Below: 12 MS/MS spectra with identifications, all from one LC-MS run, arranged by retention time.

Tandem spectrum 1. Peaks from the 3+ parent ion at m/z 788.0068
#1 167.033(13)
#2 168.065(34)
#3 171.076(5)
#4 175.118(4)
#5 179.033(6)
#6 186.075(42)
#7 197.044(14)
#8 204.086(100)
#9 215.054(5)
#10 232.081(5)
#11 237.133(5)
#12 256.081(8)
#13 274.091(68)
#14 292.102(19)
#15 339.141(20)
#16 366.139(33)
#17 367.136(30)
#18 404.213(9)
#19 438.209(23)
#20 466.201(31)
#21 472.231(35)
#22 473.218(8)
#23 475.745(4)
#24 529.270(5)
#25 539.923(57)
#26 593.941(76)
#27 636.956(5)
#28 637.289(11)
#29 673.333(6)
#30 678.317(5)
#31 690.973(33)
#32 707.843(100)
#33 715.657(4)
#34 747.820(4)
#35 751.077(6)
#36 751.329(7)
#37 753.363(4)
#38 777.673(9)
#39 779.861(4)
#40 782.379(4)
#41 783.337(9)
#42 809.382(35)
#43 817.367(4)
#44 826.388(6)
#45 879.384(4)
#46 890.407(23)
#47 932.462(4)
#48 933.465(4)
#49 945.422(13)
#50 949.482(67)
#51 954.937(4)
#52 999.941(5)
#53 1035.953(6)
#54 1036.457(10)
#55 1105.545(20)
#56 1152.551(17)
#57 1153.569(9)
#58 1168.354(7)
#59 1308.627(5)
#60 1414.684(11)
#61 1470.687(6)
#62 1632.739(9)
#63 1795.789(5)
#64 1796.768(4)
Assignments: 707.843 Y0(2+), 204.086 HexNAc, 274.091 NeuAc-H2O, 949.482 y8, 539.923 Y1(3+), 186.075 HexNAc-H2O, 472.231 Y0(3+), 809.382 Y1(2+), 168.065 HexNAc-2H2O, 366.139 HexHexNAc, 466.201 b5, 367.136 b4, 438.209 a5, 339.141 a4, 292.102 NeuAc, 1414.684 Y0, 237.133 internal HV, 529.270 y4, 678.317 internal PVSHEQ, 933.465 y8-17 M+1, 932.462 y8-17, 753.363 y6, 175.118 y1
Candidates:
- GGDHVPVS[Glycan:O-HexNAc1Hex1NeuAc2]HEQPR (confidence 90%)
Modified residues: O-linked sugar of composition HexNAc1Hex1NeuAc2 on S8 | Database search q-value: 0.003 | Order taken from the database: G1-H4, P6-V7, S8-H9, E10-P12

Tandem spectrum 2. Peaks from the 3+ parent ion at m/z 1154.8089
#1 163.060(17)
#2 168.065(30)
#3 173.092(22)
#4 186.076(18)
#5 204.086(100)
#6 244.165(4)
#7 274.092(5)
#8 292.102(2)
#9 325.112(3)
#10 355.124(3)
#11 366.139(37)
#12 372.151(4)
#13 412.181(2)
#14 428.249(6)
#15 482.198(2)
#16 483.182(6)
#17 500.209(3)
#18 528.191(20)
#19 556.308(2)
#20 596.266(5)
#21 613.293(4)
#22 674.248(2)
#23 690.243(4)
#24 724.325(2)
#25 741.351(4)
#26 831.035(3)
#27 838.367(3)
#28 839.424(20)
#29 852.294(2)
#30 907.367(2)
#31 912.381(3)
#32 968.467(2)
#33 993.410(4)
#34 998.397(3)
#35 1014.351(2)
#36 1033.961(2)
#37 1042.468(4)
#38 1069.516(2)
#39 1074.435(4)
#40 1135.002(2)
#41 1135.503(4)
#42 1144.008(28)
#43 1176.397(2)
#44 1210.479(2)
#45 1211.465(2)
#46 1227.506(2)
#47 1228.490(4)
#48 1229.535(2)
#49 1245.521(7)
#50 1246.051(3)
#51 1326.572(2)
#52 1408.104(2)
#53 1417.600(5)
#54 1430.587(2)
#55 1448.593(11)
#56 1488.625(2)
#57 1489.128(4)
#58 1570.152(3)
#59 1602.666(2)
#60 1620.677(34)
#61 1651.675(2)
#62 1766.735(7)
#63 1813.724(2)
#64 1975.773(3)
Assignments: 204.086 HexNAc, 366.139 HexHexNAc, 168.065 HexNAc-2H2O, 1144.008 Y1(2+), 528.191 Hex2HexNAc, 839.424 y8, 186.076 HexNAc-H2O, 1245.521 b10, 428.249 y4, 483.182 b4-17, 596.266 b5-17, 741.351 b6, 1042.468 Y0(2+), 372.151 b3, 244.165 y2, 1228.490 b10-17, 1489.128 Y5(2+) M+1, 613.293 b5, 355.124 b3-17, 500.209 b4, 998.397 b8-17, 838.367 b7-17, 1069.516 y10, 968.467 y9, 1326.572 y12-17, 1229.535 y11, 412.181 internal PGEQ, 1227.506 b10-18, 724.325 b6-17, 556.308 y5, 482.198 b4-18, 1488.625 Y5(2+)
Candidates:
- QDQQLQNC[Carbamidomethyl]TEPGEQPSPK carrying about 1378 Da of N-glycan of unsettled composition (confidence 90%)

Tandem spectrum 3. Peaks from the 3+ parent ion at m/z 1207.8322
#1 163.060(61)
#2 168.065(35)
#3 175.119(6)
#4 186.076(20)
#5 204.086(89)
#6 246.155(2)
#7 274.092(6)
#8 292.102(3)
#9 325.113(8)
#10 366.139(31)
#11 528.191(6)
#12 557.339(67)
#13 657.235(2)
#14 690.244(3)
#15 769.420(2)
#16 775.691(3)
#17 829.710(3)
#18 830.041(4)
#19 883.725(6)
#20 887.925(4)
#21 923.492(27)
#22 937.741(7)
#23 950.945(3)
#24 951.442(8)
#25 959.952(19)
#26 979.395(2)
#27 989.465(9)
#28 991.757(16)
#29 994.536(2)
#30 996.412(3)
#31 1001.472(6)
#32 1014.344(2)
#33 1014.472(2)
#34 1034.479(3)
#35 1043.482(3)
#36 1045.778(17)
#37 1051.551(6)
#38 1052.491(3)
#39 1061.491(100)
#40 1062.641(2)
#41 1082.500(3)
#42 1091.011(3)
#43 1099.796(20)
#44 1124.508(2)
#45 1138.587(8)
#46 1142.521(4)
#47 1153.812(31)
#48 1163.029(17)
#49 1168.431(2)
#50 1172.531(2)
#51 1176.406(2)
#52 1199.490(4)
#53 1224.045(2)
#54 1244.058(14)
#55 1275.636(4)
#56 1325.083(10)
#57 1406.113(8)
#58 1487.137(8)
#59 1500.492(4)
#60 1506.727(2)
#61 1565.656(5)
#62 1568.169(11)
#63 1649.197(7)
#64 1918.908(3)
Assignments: 1061.491 Y1(2+), 204.086 HexNAc, 557.339 y5, 168.065 HexNAc-2H2O, 366.139 HexHexNAc, 923.492 y9, 186.076 HexNAc-H2O, 959.952 Y0(2+), 1163.029 Y2(2+), 1244.058 Y3(2+), 1325.083 Y4(2+), 1406.113 Y5(2+), 1138.587 y12, 937.741 Y5(3+), 528.191 Hex2HexNAc, 175.119 y1, 1051.551 y11, 883.725 Y4(3+), 830.041 Y3(3+) M+1, 1275.636 y13, 887.925 y19(2+), 996.412 b12, 1918.908 Y0, 775.691 Y2(3+), 829.710 Y3(3+), 769.420 y7, 994.536 y10, 1506.727 y16, 246.155 y2
Candidates:
- GSPGNGSSHSGAPGPDPTLAR with an N-glycan of about 1703 Da, composition not settled (confidence 90%)

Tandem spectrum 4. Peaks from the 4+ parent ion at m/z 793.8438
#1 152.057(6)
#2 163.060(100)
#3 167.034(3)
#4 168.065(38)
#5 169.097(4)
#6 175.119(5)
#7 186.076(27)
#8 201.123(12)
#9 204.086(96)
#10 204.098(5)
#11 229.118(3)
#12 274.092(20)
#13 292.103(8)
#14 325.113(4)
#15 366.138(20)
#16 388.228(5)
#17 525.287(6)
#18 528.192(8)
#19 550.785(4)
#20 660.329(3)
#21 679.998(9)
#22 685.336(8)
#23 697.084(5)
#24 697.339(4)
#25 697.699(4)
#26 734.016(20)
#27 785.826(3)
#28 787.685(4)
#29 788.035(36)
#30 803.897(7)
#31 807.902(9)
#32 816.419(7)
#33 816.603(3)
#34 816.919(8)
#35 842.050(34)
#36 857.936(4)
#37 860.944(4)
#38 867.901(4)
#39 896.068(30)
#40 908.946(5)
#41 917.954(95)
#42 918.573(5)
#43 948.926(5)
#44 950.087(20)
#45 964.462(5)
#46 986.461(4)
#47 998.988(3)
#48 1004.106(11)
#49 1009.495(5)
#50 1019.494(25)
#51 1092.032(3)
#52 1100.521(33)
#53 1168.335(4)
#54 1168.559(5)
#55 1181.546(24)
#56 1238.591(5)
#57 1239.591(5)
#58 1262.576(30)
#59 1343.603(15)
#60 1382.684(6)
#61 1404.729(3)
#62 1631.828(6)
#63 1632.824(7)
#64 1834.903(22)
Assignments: 204.086 HexNAc, 917.954 Y1(2+), 168.065 HexNAc-2H2O, 788.035 Y4(3+), 842.050 Y5(3+), 1100.521 Y3(2+), 1262.576 Y5(2+), 186.076 HexNAc-H2O, 1019.494 Y2(2+), 1181.546 Y4(2+), 1834.903 Y1, 366.138 HexHexNAc, 734.016 Y3(3+), 201.123 a2, 679.998 Y2(3+), 528.192 Hex2HexNAc, 816.919 Y0(2+) M+1, 1632.824 Y0 M+1, 816.419 Y0(2+), 525.287 y4, 1631.828 Y0, 964.462 y8, 388.228 y3, 175.119 y1, 229.118 b2
Candidates:
- DLGPTLANSTHHNVR carrying about 1541 Da of N-glycan of unsettled composition (confidence 90%)

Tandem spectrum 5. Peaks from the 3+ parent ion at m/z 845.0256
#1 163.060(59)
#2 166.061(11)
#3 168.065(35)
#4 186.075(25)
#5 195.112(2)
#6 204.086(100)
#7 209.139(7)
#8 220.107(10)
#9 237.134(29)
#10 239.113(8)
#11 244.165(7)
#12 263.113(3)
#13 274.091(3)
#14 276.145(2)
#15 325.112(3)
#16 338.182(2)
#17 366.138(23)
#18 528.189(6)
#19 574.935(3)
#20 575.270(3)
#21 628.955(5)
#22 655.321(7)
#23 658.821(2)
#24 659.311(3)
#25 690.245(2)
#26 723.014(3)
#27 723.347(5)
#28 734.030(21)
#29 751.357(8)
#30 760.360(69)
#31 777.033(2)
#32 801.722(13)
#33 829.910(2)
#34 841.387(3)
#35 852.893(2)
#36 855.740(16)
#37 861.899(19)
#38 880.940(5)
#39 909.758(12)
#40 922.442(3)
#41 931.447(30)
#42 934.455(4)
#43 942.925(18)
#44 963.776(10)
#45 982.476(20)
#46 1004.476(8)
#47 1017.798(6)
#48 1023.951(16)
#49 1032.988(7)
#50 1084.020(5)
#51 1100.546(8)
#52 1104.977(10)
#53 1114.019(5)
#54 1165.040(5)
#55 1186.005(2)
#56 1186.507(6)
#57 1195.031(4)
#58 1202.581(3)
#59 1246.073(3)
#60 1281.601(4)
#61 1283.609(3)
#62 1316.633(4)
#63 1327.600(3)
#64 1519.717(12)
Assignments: 204.086 HexNAc, 760.360 Y1(2+), 168.065 HexNAc-2H2O, 186.075 HexNAc-H2O, 366.138 HexHexNAc, 861.899 Y2(2+), 942.925 Y3(2+), 1023.951 Y4(2+), 1519.717 Y1, 1104.977 Y5(2+), 239.113 b2, 244.165 y2, 528.189 Hex2HexNAc, 628.955 Y3(3+), 1316.633 Y0, 575.270 Y2(3+) M+1, 574.935 Y2(3+), 338.182 b3, 658.821 Y0(2+)
Candidates:
- HTVFWN[Glycan:HexNAc2Hex5]SSNPK (confidence 90%)
Modified residues: an N-glycan of composition HexNAc2Hex5 on N6 | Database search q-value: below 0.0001 | Order taken from the database: H1-T2, F4-N9, P10-K11

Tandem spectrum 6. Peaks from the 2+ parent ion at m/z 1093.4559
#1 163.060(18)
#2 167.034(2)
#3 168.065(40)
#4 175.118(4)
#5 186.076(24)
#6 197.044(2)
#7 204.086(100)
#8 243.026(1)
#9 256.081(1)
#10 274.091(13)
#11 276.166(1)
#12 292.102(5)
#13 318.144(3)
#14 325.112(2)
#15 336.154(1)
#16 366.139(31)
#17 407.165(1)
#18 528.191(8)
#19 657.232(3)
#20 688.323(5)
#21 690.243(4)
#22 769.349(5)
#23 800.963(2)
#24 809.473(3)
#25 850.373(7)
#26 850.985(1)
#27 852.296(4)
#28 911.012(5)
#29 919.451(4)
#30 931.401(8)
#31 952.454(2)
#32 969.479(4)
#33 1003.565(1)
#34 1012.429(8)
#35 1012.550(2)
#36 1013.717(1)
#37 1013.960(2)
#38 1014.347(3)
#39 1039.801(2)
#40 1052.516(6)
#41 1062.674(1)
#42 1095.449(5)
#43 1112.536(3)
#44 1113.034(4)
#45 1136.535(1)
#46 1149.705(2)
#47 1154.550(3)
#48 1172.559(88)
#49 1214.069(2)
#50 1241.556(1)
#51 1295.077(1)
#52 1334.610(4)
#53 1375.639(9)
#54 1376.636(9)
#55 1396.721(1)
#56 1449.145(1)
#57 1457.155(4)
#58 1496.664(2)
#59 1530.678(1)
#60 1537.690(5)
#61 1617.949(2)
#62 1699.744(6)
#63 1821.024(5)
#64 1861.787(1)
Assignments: 204.086 HexNAc, 1172.559 Y1, 168.065 HexNAc-2H2O, 366.139 HexHexNAc, 186.076 HexNAc-H2O, 1376.636 Y2 M+1, 1375.639 Y2, 931.401 Y5(2+), 528.191 Hex2HexNAc, 850.373 Y4(2+), 1699.744 Y4, 769.349 Y3(2+), 688.323 Y2(2+), 1537.690 Y3, 969.479 Y0, 175.118 y1, 318.144 b3-18, 336.154 b3, 276.166 y2, 1861.787 Y5
Candidates:
- STFINMTR, glycosylated (about 1216 Da of glycan, composition uncertain) (confidence 90%)

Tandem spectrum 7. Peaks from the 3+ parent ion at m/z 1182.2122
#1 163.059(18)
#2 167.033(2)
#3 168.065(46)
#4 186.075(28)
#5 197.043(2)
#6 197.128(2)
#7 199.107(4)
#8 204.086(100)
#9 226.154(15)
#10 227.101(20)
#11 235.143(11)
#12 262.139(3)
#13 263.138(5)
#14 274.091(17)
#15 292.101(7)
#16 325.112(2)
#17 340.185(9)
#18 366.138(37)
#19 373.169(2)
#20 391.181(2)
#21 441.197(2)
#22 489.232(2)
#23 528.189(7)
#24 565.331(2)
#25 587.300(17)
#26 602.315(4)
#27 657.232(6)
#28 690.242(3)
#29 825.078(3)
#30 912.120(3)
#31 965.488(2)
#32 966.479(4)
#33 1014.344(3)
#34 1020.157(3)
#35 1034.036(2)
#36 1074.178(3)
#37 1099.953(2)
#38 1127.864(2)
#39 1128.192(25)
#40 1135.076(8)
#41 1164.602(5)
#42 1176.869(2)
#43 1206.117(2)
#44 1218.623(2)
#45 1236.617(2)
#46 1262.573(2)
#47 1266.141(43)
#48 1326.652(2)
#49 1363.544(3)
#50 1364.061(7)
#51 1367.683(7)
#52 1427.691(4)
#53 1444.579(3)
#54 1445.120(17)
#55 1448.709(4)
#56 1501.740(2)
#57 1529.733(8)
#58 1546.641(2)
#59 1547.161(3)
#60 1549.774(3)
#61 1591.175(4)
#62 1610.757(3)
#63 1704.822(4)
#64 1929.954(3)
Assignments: 204.086 HexNAc, 168.065 HexNAc-2H2O, 1266.141 Y1(2+), 366.138 HexHexNAc, 186.075 HexNAc-H2O, 227.101 internal PE, 587.300 y5, 226.154 internal PK, 235.143 a2, 340.185 internal PEL, 1529.733 Y4(2+), 1367.683 Y2(2+), 528.189 Hex2HexNAc, 1164.602 Y0(2+), 263.138 b2, 199.107 internal PE-28, 1448.709 Y3(2+), 602.315 b5, 1020.157 Y4(3+), 1074.178 Y5(3+), 912.120 Y2(3+), 1610.757 Y5(2+), 262.139 y2, 391.181 y3, 441.197 internal PVED, 1034.036 b19(2+), 1501.740 y14, 489.232 b4, 197.128 internal PV, 373.169 y3-18, 565.331 internal PELPK
Candidates:
- VYPELPKPSISSNNSKPVEDK carrying about 1216 Da of N-glycan of unsettled composition (confidence 90%)

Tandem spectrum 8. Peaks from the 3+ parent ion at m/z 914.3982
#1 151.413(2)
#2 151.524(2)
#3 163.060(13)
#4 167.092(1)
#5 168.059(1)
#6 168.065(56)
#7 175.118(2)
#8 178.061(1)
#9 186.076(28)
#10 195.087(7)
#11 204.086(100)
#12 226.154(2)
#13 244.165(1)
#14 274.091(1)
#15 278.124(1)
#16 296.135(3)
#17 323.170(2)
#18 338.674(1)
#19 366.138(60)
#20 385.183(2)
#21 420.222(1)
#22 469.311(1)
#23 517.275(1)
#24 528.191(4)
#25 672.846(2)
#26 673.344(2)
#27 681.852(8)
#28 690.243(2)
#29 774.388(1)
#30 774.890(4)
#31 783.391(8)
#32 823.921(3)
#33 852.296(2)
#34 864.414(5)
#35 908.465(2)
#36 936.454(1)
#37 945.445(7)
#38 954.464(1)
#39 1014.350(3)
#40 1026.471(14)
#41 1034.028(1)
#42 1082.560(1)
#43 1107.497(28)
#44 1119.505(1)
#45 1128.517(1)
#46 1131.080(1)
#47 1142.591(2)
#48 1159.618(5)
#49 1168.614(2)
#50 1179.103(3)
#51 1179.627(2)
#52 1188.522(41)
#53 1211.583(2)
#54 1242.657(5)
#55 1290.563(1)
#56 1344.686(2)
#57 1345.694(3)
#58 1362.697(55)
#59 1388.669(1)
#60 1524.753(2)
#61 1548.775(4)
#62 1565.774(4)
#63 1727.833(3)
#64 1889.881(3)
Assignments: 204.086 HexNAc, 366.138 HexHexNAc, 168.065 HexNAc-2H2O, 1362.697 Y1, 186.076 HexNAc-H2O, 1026.471 Y5(2+), 783.391 Y2(2+), 681.852 Y1(2+), 195.087 b2, 945.445 Y4(2+), 864.414 Y3(2+), 1159.618 Y0, 528.191 Hex2HexNAc, 1565.774 Y2, 296.135 b3, 1889.881 Y4, 1727.833 Y3, 175.118 y1, 167.092 a2, 278.124 b3-18
Candidates:
- GHTLTLN[Glycan:HexNAc3Hex6]FTR (confidence 90%)
Modified residues: an N-glycan of composition HexNAc3Hex6 on N7 | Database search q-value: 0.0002 | Order taken from the database: G1-H2, L4-T9

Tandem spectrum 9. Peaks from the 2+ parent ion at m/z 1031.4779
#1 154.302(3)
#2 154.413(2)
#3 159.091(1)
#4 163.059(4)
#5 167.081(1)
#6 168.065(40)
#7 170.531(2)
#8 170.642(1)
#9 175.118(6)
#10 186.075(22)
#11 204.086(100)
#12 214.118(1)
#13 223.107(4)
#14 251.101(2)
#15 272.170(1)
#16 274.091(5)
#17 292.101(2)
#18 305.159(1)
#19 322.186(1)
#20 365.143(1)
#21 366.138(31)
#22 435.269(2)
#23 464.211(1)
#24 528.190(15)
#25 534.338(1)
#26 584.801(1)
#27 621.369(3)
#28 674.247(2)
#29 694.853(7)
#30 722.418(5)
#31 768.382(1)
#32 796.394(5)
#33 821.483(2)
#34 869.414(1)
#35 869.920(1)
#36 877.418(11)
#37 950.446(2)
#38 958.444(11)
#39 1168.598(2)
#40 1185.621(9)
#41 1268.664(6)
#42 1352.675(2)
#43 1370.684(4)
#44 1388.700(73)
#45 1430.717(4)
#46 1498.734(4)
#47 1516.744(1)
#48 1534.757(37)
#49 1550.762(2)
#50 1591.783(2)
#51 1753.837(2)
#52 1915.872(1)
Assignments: 204.086 HexNAc, 1388.700 Y1, 168.065 HexNAc-2H2O, 1534.757 Y1+Fuc, 366.138 HexHexNAc, 186.075 HexNAc-H2O, 528.190 Hex2HexNAc, 958.444 Y4(2+), 877.418 Y3(2+), 1185.621 Y0, 694.853 Y1(2+), 175.118 y1, 796.394 Y2(2+), 722.418 y6, 223.107 a2, 621.369 y5, 821.483 y7, 1753.837 Y3, 435.269 y3, 1591.783 Y2, 251.101 b2, 322.186 y2, 1915.872 Y4, 464.211 b4, 534.338 y4, 869.920 Y2+Fuc(2+) M+1, 365.143 b3, 305.159 y2-17, 869.414 Y2+Fuc(2+), 214.118 internal NV
Candidates:
- SYNVTSVLFR plus an N-glycan near 876 Da; its composition is open (confidence 90%)

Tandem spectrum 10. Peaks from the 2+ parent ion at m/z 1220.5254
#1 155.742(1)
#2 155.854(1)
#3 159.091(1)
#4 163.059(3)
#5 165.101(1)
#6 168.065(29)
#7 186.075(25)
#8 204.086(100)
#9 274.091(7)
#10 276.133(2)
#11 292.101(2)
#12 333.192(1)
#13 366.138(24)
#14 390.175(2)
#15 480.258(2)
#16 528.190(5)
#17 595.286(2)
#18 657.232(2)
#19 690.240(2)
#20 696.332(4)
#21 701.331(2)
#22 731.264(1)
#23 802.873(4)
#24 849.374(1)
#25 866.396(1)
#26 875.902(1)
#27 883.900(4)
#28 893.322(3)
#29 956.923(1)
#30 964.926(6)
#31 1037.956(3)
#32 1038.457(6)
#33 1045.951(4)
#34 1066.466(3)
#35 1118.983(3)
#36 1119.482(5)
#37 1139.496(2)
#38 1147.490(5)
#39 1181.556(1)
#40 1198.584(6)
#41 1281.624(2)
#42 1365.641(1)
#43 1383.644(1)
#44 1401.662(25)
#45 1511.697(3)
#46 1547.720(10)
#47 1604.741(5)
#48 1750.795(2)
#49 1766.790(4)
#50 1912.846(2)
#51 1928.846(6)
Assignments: 204.086 HexNAc, 168.065 HexNAc-2H2O, 186.075 HexNAc-H2O, 1401.662 Y1, 366.138 HexHexNAc, 1547.720 Y1+Fuc, 1198.584 Y0, 964.926 Y4(2+), 1928.846 Y4, 1604.741 Y2, 528.190 Hex2HexNAc, 802.873 Y2(2+), 1045.951 Y5(2+), 883.900 Y3(2+), 1766.790 Y3, 696.332 y5, 276.133 b2, 480.258 y3, 1750.795 Y2+Fuc, 390.175 b3, 595.286 y4, 849.374 b7-17, 333.192 y2, 875.902 Y2+Fuc(2+), 159.091 immonium W, 866.396 b7
Candidates:
- FQNITDFWK plus an N-glycan near 1241 Da; its composition is open (confidence 90%)

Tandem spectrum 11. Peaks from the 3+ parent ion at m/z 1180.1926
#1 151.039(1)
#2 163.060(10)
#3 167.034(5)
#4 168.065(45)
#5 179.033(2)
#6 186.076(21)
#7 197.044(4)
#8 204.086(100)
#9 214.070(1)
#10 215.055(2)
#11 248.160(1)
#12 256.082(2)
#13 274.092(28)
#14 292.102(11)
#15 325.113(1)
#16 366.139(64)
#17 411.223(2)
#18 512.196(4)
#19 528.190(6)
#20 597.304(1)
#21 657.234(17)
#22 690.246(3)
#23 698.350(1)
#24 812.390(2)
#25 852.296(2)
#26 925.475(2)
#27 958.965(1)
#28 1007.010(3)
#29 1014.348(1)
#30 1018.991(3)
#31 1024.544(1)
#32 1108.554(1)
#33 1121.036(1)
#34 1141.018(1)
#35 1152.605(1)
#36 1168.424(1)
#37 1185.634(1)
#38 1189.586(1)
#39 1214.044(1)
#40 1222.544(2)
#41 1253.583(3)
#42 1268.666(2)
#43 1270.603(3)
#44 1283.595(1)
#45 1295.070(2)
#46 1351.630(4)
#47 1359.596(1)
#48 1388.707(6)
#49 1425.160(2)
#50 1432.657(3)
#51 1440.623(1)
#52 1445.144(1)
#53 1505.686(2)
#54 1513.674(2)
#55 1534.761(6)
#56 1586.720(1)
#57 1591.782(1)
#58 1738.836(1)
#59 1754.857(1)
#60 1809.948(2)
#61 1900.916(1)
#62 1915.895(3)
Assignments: 204.086 HexNAc, 366.139 HexHexNAc, 168.065 HexNAc-2H2O, 186.076 HexNAc-H2O, 528.190 Hex2HexNAc, 1351.630 Y5(2+), 512.196 HexHexNAcFuc, 1270.603 Y4(2+), 1007.010 Y1(2+), 925.475 y7, 812.390 y6, 1809.948 Y0, 411.223 y3, 1024.544 y8, 1152.605 y9, 248.160 y2, 597.304 y4, 1189.586 Y3(2+), 1108.554 Y2(2+), 698.350 y5
Candidates:
- LNDTTLQVLNTWYTK carrying about 1728 Da of N-glycan of unsettled composition, taking the precursor as the M+1 isotope peak (confidence 90%)

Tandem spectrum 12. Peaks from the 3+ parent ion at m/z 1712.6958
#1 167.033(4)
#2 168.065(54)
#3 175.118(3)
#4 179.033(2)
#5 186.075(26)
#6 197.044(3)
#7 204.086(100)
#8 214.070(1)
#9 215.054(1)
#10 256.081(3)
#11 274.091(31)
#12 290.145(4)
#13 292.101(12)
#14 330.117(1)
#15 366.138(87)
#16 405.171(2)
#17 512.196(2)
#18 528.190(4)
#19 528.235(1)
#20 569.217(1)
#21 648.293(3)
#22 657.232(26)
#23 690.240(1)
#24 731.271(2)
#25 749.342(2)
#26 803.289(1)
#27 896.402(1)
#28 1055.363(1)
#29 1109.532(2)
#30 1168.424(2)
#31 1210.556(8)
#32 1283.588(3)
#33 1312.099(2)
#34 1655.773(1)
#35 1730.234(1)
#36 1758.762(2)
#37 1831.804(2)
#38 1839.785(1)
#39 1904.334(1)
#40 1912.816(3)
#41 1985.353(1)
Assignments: 204.086 HexNAc, 366.138 HexHexNAc, 168.065 HexNAc-2H2O, 274.091 NeuAc-H2O, 657.232 HexHexNAcNeuAc, 186.075 HexNAc-H2O, 292.101 NeuAc, 1210.556 Y1(2+), 528.190 Hex2HexNAc, 290.145 y2, 175.118 y1, 648.293 y6, 1283.588 Y1+Fuc(2+), 512.196 HexHexNAcFuc, 405.171 y3, 1312.099 Y2(2+), 749.342 y7, 528.235 b7-18, 896.402 y8
Candidates:
- SLGSGGSVSQLFSN[Glycan:HexNAc6Hex6Fuc1NeuAc2]FTGSVDDR (confidence 90%)
Modified residues: an N-glycan of composition HexNAc6Hex6Fuc1NeuAc2 on N14 | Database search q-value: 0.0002 | Order taken from the database: S1-N14, G17-V19

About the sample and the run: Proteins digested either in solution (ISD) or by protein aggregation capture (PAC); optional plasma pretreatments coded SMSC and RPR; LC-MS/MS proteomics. Digestion protease: trypsin. MS/MS fragmentation: HCD.